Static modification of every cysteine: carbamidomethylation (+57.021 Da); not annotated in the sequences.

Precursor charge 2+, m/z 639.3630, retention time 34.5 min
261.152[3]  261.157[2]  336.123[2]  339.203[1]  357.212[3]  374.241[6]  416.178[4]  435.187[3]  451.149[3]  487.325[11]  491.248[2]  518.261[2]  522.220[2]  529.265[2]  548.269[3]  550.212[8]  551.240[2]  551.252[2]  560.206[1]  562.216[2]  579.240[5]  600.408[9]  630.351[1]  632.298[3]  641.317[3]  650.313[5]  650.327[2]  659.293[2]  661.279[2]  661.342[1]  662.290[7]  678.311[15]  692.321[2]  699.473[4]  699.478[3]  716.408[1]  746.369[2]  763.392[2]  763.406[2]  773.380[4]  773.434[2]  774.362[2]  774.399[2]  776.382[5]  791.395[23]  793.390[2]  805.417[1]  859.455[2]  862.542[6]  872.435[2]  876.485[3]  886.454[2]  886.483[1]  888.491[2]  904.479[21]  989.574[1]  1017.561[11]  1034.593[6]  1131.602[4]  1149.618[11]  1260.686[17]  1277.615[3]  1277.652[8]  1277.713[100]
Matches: {"KDGDYVILLNK": "near certain, 99%"}
Formula: C58H96N14O18; Theoretical neutral mass: 1276.7027 Da; Precursor error: +6.8 ppm; Matched intensity: 72%; Backbone bonds with an ion: 9 of 10; Precursor neutral mass: 1276.711 Da; Order taken from the database: G3-D4
Labelled peaks:
- 1277.713: precursor
- 791.395: b(7)
- 904.479: b(8)
- 678.311: b(6)
- 1149.618: y(10)
- 1017.561: b(9)
- 487.325: y(4)
- 600.408: y(5)
- 1034.593: y(9)
- 862.542: y(7)
- 374.241: y(3)
- 650.313: a(6)
- 579.240: b(5)
- 416.178: b(4)
- 773.380: b(7)-H2O
- 1131.602: b(10)
- 699.478: y(6)
- 357.212: y(3)-NH3
- 451.149: int DGDY
- 435.187: int GDYV
- 876.485: a(8)
- 661.279: b(6)-NH3
- 261.157: y(2)
- 774.362: b(7)-NH3
- 491.248: int DYVI
- 336.123: int GDY
- 562.216: b(5)-NH3
- 630.351: precursor-H2O++
- 989.574: a(9)

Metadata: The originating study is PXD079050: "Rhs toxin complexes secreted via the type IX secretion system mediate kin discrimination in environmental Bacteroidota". Source species: Chryseobacterium nematophagum. Sample details: material: culture supernatant (secreted proteins); time: overnight culture; extract: TCA precipitation. The proteins were cleaved with trypsin. For these measurements the instrument was timsTOF HT.